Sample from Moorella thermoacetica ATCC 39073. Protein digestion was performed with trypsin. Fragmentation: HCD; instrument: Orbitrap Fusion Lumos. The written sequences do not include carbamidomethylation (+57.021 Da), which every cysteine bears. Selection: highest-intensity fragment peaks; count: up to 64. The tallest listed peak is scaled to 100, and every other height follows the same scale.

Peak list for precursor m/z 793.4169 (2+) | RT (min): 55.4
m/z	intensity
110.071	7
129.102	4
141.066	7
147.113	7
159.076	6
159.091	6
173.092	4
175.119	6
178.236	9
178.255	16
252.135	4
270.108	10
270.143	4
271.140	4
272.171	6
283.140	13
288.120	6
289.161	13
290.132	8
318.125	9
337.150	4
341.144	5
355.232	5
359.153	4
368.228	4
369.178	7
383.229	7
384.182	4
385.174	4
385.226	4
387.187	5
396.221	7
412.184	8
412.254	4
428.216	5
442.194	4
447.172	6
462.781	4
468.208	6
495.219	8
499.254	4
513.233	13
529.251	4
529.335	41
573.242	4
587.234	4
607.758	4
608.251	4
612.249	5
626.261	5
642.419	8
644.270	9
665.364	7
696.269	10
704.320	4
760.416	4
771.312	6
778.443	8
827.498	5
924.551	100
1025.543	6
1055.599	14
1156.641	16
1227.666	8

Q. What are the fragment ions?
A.
ion	m/z
y1 +K	147.11
y5	529.34
y6 +L	642.42
y8 +GQ	827.50
y9 +P	924.55
y9²⁺	462.78
y10 +M	1055.60
y11 +T	1156.64
y12 +A	1227.67
b2 +GT	159.08
b3 +E	288.12
b4 +A	359.15
y1-H2O	129.10
b2-H2O	141.07
b3-H2O	270.11
b4-H2O	341.14
b5-H2O	412.18
b6-H2O	513.23
b7-H2O	644.27
int. AT	173.09
int. PTA-H2O	252.14
int. PTA	270.14
int. PGQ	283.14
int. LPTA	383.23
int. PGQL	396.22

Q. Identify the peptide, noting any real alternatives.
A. GTEAATMPGQLPTAIK
ID confidence: very high, 99%

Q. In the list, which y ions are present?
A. y1, y5, y6, y8, y9, y10, y11 and y12.

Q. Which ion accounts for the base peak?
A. That's y9 at m/z 924.551, in other words the last 9 residues (PGQLPTAIK), charge 1+.

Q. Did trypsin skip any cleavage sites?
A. None.

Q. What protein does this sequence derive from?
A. tRNA-2-methylthio-N(6)-dimethylallyladenosine synthase (miaB, Q2RJG3), residues 345 to 360 (other genes whose proteins hold it: 1).